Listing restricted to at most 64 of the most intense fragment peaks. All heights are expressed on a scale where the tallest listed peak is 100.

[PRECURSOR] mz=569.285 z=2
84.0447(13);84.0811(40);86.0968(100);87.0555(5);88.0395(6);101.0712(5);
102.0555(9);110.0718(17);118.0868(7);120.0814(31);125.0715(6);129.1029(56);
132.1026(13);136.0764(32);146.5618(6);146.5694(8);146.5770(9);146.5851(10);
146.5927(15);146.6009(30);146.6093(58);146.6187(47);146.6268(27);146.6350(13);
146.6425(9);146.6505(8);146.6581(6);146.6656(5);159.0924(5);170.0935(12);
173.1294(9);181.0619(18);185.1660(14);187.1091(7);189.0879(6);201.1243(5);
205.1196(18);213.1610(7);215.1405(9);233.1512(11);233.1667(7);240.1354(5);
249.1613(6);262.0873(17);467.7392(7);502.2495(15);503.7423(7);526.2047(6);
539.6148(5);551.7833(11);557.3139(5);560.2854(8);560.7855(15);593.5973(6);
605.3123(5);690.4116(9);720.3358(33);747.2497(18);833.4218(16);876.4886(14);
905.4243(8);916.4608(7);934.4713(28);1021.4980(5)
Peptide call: NM[Oxidation]WEKISTL, 99%
PTMs: oxidation on M2
Formula: C50H80N12O16S
Calculated monoisotopic mass: 1136.5536 Da
Intensity explained: 28%
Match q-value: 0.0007
Organism: Homo sapiens
Neutral mass: 1136.555 Da
Order not shown by the fragments: N1-M2, E4-S7
Fragment ions: y1 (132.1026), y2 (233.1512), y6 (690.4116), y7 (876.4886), b2 (262.0873), b7 (905.4243), b8(2+) (503.7423), y2-H2O (215.1405), a1 (87.0555), p-H2O(2+) (560.2854), int. WEKI (557.3139), Imm-E-H2O (84.0447), Imm-K-NH3 (84.0811), Imm-L/I (86.0968), Imm-E (102.0555), Imm-W (159.0924)

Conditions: Sample from Homo sapiens. No protease was used to prepare these peptides. Acquisition details: instrument Orbitrap Fusion, fragmentation HCD.